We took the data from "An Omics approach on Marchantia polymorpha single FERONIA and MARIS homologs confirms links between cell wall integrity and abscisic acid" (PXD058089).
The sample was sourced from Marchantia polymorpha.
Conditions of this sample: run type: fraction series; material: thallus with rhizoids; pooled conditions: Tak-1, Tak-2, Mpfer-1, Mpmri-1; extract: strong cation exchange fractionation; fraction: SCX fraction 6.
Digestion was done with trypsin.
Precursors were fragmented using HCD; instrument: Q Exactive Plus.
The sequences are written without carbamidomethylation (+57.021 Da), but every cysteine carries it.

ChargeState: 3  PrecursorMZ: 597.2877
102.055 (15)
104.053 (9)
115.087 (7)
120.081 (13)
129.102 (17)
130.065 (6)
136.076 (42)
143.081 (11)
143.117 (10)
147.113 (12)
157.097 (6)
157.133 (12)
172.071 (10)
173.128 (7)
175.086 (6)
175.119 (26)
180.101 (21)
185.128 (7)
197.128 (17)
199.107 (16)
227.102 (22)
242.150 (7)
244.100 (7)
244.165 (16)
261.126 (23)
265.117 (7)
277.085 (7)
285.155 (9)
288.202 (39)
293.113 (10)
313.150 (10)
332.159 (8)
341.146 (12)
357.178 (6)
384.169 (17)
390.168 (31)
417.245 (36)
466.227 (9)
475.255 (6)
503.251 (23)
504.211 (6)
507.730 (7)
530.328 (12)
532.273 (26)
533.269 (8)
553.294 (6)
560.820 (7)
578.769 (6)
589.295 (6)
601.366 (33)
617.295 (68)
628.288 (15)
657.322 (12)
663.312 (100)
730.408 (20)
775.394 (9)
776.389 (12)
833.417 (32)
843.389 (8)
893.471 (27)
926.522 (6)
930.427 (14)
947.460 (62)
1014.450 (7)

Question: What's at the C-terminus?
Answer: Arginine (R)

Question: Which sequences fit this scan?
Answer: IM(ox)EINPENGIMDELR
ID confidence: 99%
Competing matches: none found

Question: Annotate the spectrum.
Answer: 102.055 E immonium | 104.053 M immonium | 172.071 internal NG | 175.119 y1 | 197.128 b2-CH4SO | 199.107 internal PE-CO | 227.102 internal PE | 261.126 b2 | 277.085 internal M(ox)E | 285.155 internal NGI | 288.202 y2 | 332.159 y5^2 | 341.146 internal NPE | 357.178 internal EIN | 390.168 b3 | 417.245 y3 | 475.255 a4 | 503.251 b4 | 504.211 internal M(ox)EIN | 532.273 y4 | 553.294 b5-CH4SO | 578.769 y10-NH3^2 | 617.295 b5 | 663.312 y5 | 776.389 y6 | 833.417 y7 | 843.389 b7 | 930.427 y8-NH3 | 947.460 y8 | 1014.450 b9
Likely also present: AAVPSGASTGVYEALELR, 3+, precursor 597.65. Ions: 143.081 b2 | 242.150 b3 | 530.328 y4 | 601.366 y5 | 730.408 y6 | 893.471 y7